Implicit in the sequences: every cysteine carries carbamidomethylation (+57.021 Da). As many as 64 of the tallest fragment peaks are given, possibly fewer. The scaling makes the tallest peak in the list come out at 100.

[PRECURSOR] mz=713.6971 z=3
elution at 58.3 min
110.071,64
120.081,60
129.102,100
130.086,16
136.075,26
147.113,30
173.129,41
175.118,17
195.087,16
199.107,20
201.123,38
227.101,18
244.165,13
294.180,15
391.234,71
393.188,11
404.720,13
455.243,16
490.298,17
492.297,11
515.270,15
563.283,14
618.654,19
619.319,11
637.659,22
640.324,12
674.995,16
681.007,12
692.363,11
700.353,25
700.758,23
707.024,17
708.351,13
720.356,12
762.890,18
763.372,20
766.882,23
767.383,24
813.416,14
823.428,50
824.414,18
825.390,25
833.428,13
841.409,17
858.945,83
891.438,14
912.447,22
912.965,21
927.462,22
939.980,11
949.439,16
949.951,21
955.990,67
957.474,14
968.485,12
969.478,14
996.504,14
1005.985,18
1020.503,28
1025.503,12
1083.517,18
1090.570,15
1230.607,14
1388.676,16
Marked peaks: 147.11 y1 +K, 294.18 y2 +F, 391.23 y3 +P, 490.30 y4 +V, 720.36 y6 +DD, 833.43 y7 +L, 996.50 y8 +Y, 1083.52 y9 +S, 1230.61 y10 +F, 1388.68 y12 +GT, 763.37 y13^2 +H, 949.44 y17^2, 1005.99 y18^2 +L, 404.72 b8^2, 455.24 b9^2 +T, 825.39 b15^2, 129.10 y1-18, 130.09 y1-17, 563.28 b11-18^2, 110.07 Imm-H, 120.08 Imm-F, 136.08 Imm-Y
Putative peptide: KLGTDVHGTFSYLDDVPFK [very high]
PTMs: none; Calculated monoisotopic mass: 2138.0684 Da; Precursor error: +0.5 ppm; Intensity explained: 40%; Organism: Mus musculus; Observed mass: 2138.069 Da; Stretches of unproven order: G3-V6

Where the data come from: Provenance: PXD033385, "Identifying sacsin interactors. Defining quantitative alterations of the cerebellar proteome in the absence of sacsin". The study covers Homo sapiens and Mus musculus. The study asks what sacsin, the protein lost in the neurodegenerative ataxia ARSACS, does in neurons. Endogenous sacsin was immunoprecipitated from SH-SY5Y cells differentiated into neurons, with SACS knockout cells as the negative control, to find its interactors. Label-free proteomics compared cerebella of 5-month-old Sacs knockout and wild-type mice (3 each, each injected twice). Conditions of this sample: strain: C57BL/6; material: cerebellum; genotype: Sacs knockout; extract: whole tissue lysate (8 M urea); method: Orbitrap Exploris 480. The sample was digested using trypsin. Fragmentation | HCD.